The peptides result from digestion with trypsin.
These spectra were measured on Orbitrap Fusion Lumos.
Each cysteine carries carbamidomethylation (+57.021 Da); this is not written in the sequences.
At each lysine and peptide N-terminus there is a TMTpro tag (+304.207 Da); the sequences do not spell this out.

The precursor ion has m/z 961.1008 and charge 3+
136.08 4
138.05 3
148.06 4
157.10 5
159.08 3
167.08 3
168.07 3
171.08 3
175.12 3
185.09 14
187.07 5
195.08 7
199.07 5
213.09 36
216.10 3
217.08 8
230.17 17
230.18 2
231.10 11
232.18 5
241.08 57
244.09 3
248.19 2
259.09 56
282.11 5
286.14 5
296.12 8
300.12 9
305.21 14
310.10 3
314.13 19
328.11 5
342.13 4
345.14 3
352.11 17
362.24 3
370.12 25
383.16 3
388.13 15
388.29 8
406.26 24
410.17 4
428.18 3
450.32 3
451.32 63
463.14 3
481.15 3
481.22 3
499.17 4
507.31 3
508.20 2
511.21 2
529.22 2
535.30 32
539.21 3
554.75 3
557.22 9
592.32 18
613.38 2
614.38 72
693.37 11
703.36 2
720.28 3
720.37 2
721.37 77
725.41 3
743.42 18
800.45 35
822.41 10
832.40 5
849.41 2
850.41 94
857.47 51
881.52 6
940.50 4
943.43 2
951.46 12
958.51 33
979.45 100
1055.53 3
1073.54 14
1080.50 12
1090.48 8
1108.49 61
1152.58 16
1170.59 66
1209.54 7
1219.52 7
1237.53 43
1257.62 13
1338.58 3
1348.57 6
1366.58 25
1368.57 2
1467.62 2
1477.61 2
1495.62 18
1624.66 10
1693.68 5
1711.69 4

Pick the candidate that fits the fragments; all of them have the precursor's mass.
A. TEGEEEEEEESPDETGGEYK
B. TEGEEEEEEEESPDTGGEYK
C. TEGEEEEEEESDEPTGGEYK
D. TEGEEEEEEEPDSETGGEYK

Answer: B

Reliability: high, 99%
Identified fragments: 136.08 = imm Y, 157.10 = internal SP-CO, 159.08 = internal TG, 167.08 = internal SP-H2O, 185.09 = internal SP, 187.07 = internal EG, 199.07 = internal ES-H2O, 213.09 = internal PD, 216.10 = internal TGG, 217.08 = internal ES, 231.10 = internal EE-CO, 241.08 = internal EE-H2O, 244.09 = internal GGE, 259.09 = internal EE, 282.11 = internal SPD-H2O, 296.12 = internal ESP-H2O, 300.12 = internal SPD, 305.21 = tag ion, 314.13 = internal ESP, 345.14 = internal TGGE, 370.12 = internal EEE-H2O, 388.13 = internal EEE, 406.26 = b1, 428.18 = internal PDTGG, 451.32 = y1, 507.31 = a2, 535.30 = b2, 557.22 = internal PDTGGE, 592.32 = b3, 614.38 = y2, 693.37 = a4, 703.36 = b4-H2O, 721.37 = b4, 725.41 = y3-H2O, 743.42 = y3, 800.45 = y4, 822.41 = a5, 832.40 = b5-H2O, 850.41 = b5, 857.47 = y5, 940.50 = y6-H2O, 951.46 = a6, 958.51 = y6, 979.45 = b6, 1055.53 = y7-H2O, 1073.54 = y7, 1080.50 = a7, 1090.48 = b7-H2O, 1108.49 = b7, 1152.58 = y8-H2O, 1170.59 = y8, 1209.54 = a8, 1219.52 = b8-H2O, 1237.53 = b8, 1257.62 = y9, 1338.58 = a9, 1348.57 = b9-H2O, 1366.58 = b9, 1467.62 = a10, 1477.61 = b10-H2O, 1495.62 = b10, 1624.66 = b11, 1693.68 = b12-H2O, 1711.69 = b12